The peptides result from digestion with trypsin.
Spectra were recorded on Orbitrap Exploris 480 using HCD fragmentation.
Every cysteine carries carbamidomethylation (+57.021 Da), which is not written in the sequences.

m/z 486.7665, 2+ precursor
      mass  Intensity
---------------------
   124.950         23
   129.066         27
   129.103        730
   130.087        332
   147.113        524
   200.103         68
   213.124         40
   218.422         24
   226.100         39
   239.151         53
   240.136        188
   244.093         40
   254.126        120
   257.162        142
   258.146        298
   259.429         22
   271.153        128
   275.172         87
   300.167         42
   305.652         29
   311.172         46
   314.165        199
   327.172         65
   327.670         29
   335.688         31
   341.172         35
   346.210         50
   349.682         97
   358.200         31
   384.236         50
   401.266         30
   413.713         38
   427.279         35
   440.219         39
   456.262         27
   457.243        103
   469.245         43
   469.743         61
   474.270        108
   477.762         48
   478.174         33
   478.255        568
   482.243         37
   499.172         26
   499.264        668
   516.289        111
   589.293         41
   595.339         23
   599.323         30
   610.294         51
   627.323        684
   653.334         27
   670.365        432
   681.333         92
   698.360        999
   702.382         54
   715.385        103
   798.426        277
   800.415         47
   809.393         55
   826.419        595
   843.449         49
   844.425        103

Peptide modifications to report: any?
No, there is none to report.

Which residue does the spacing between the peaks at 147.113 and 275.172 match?
With a residue mass of 128.059, glutamine (Q) matches the gap of 128.059.

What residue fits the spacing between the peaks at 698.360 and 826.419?
The interval measures 128.059 and matches glutamine (Q), residue mass 128.059.

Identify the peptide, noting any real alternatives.
NRIDQAQK (confident, 99%)

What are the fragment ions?
| m/z | ion |
|---|---|
| 129.103 | y1-H2O |
| 130.087 | y1-NH3 |
| 147.113 | y1 |
| 200.103 | QA internal |
| 244.093 | DQ internal |
| 254.126 | b2-NH3 |
| 257.162 | y2-H2O |
| 258.146 | y2-NH3 |
| 271.153 | b2 |
| 275.172 | y2 |
| 305.652 | b5-NH3^2 |
| 314.165 | b5^2 |
| 341.172 | b6-NH3^2 |
| 346.210 | y3 |
| 349.682 | b6^2 |
| 384.236 | b3 |
| 413.713 | b7^2 |
| 456.262 | y4-H2O |
| 457.243 | y4-NH3 |
| 474.270 | y4 |
| 477.762 | p-H2O^2 |
| 478.255 | p-NH3^2 |
| 482.243 | b4-NH3 |
| 499.264 | b4 |
| 589.293 | y5 |
| 610.294 | b5-NH3 |
| 627.323 | b5 |
| 670.365 | a6 |
| 681.333 | b6-NH3 |
| 698.360 | b6 |
| 702.382 | y6 |
| 798.426 | a7 |
| 809.393 | b7-NH3 |
| 826.419 | b7 |

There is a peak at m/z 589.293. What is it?
That's y5 at m/z 589.293, in other words the last 5 residues (DQAQK), charge 1+.

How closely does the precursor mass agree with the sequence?
theoretical_mz=486.7647; error=+3.7 ppm.

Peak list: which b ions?
b2, b3, b4, b5, b6 and b7.